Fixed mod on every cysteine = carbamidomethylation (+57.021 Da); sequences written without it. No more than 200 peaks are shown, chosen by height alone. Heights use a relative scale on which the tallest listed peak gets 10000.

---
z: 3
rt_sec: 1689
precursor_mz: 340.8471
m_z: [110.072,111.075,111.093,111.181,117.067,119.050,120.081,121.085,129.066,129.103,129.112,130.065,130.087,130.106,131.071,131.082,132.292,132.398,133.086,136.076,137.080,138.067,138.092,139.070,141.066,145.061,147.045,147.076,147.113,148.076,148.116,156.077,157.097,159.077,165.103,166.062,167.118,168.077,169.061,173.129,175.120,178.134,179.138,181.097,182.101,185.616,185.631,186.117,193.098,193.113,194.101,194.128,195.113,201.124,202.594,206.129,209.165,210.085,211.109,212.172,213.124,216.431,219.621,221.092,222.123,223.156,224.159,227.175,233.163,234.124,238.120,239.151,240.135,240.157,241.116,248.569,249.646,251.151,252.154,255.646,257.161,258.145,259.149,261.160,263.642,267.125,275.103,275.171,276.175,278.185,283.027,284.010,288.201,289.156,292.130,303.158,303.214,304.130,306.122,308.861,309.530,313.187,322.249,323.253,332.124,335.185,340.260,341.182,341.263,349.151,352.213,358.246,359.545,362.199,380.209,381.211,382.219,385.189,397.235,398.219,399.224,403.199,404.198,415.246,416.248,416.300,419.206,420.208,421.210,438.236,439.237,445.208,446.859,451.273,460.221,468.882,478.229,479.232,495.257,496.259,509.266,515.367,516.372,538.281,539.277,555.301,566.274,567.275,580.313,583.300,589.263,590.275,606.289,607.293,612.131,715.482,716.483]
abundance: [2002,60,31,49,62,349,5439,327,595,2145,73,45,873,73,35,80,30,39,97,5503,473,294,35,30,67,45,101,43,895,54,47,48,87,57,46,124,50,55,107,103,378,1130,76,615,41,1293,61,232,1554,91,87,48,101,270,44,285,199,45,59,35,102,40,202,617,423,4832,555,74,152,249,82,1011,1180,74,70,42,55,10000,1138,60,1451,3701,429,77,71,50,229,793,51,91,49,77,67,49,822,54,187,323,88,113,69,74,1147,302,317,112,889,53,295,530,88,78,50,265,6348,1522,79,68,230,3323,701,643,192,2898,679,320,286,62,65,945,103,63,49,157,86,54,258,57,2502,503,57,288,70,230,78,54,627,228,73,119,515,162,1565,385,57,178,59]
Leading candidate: HLFQGYQK
Probability correct: 99%
Alternatives: n/a
PTMs: none | Formula: C48H69N13O12 | Theoretical neutral mass: 1019.5189 Da | Error: +0.6 ppm | Explained intensity: 73% | Protein match: Neuronal acetylcholine receptor subunit beta-3 (CHRNB3, Q05901) | Organism: Homo sapiens | Precursor neutral mass: 1019.519 Da | Order not fixed by the main ion series: H1-L2
Fragment matches:
ion	m/z
imm. H	110.072
imm. H iso1	111.075
imm. F	120.081
imm. F iso1	121.085
y1-H2O	129.103
y1-NH3	130.087
imm. Y	136.076
imm. Y iso1	137.080
y2²⁺	138.092
y1	147.113
y1 iso1	148.116
internal GY-CO	193.098
internal GY-CO iso1	194.101
y3-NH3²⁺	211.109
y3²⁺	219.621
internal GY	221.092
a2	223.156
a2 iso1	224.159
internal LF-CO	233.163
b2	251.151
b2 iso1	252.154
y2-H2O	257.161
y2-NH3	258.145
y2-NH3 iso1	259.149
internal LF	261.160
b4²⁺	263.642
y2	275.171
y2 iso1	276.175
internal YQ	292.130
internal QGY	349.151
b3-H2O	380.209
b3-H2O iso1	381.211
b3-H2O iso2	382.219
b3	398.219
b3 iso1	399.224
y3-NH3	421.210
y3	438.236
y3 iso1	439.237
y4-NH3	478.229
y4-NH3 iso1	479.232
y4	495.257
y4 iso1	496.259
a5	555.301
b5-NH3	566.274
b5-NH3 iso1	567.275
b5	583.300
y5-NH3	606.289
y5-NH3 iso1	607.293

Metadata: Sample origin: Homo sapiens. Digestion enzyme: trypsin. Fragmentation by HCD.